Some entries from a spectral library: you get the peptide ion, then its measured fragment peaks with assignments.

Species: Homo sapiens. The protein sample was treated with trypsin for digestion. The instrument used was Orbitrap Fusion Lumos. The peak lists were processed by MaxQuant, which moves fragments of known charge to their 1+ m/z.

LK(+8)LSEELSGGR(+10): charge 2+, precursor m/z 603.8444
110.0711 3
120.0808 3
137.1033 2
137.1164 34
147.1129 2
155.1270 6
171.0764 3
185.1277 3 y1+
203.0665 3
227.1027 4
229.1177 2
237.1348 2
243.1340 3
250.2003 13 b2+
261.1232 4
268.2114 3
278.1949 4
284.1604 7
298.1397 8
302.1719 3
306.0111 3
316.1504 8
326.1723 5
350.0663 4
360.1918 7
360.6027 2
363.2853 7 b3+
393.4567 3
396.7175 8
418.9718 2
441.2334 4
456.2731 2
461.2385 6
487.2841 3
489.2348 30
499.2864 2 y5+
502.7949 3
527.3131 3
547.3035 11 y10++
586.1554 3
586.2973 2
594.8187 2
623.5717 2
628.3278 5 y6+
635.5611 2
655.3683 5
680.3350 3
732.3833 5
748.3592 2
751.3722 3
757.3731 6 y7+
792.4278 24
805.3834 19
808.3942 5
843.4059 2
844.4050 48 y8+
891.4974 22 b8-NH3+
904.4524 15
939.4398 9
957.4877 81 y9+
1017.5378 12
1036.4446 2
1091.6104 4
1206.6003 100
P(correct): 0.99

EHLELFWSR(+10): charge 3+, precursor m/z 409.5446
110.0713 4 Imm-H
120.0807 89 Imm-F
130.0651 5
136.0759 6
145.0605 3
145.8479 3
147.9042 3
147.9471 4
147.9555 3
147.9644 3
147.9727 5
147.9817 8
147.9901 8
147.9985 8
148.0070 12
148.0161 25
148.0250 29
148.0449 27
148.0542 19
148.0629 10
148.0713 8
148.0802 9
148.0886 7
148.0979 5
148.1062 4
148.1151 3
148.1230 3
159.0916 26 Imm-W
175.1191 7
185.1270 16 y1+
190.1248 3
191.1177 8
193.9968 7
221.1095 17 y3-NH3++
239.1615 8
249.0977 10 b2-H2O+
249.1601 4
254.1355 3
267.1088 18 b2+
272.1591 22 y2+
312.1779 3
318.1216 8
329.1211 6
336.1332 9
360.4745 5
380.1931 23 b3+
391.8479 10
391.9245 4
425.2623 10
440.2250 7 y3-H2O+
457.2428 4
458.2389 100 y3+
481.2408 3 a4+
491.2248 14 b4-H2O+
509.2353 36 b4+
538.3467 7
542.2574 7
594.3244 5 a5+
604.3099 3 b5-H2O+
605.3090 19 y4+
609.3851 5
611.2823 3
622.3212 27 b5+
723.4250 12
P(correct): 0.99

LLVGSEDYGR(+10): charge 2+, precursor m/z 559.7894
110.0714 2
120.0810 5
129.1024 3 internal VG-CO
136.0757 2 Imm-Y
137.1166 3
141.1025 1
155.0818 2
155.1272 3
157.0972 2 internal VG
159.0918 1
175.1192 3
185.1278 2 y1+
185.1649 3 internal LV-CO
199.1807 42 a2+
200.1032 4
201.1237 4
213.1602 1 internal LV
215.1395 2
221.1286 1
227.1757 36 b2+
229.1183 2
235.1078 1
242.1493 2 y2+
246.1566 5
258.1448 2
275.1255 2
288.2031 1
302.1959 3
337.1872 5
387.2048 1 y3-H2O+
389.2278 4
402.2142 1
405.2128 12 y3+
415.8376 1
426.2398 4
437.7009 3 y8-H2O++
446.7065 5 y8++
450.2892 2
482.7818 2
518.2966 2
520.2399 6 y4+
536.2737 2
537.7449 2
543.2533 3
551.3281 4
589.3350 2
613.3679 5
649.2825 6 y5+
690.3821 12
732.3932 3
736.3146 13 y6+
747.4016 2
775.3210 1 y7-H2O+
789.4493 8
792.3341 3
793.3364 87 y7+
851.4718 3
869.4487 3
874.3904 3 y8-H2O+
890.4745 4
891.4035 2
892.4041 100 y8+
920.4924 2
1005.4899 7 y9+
P(correct): 0.99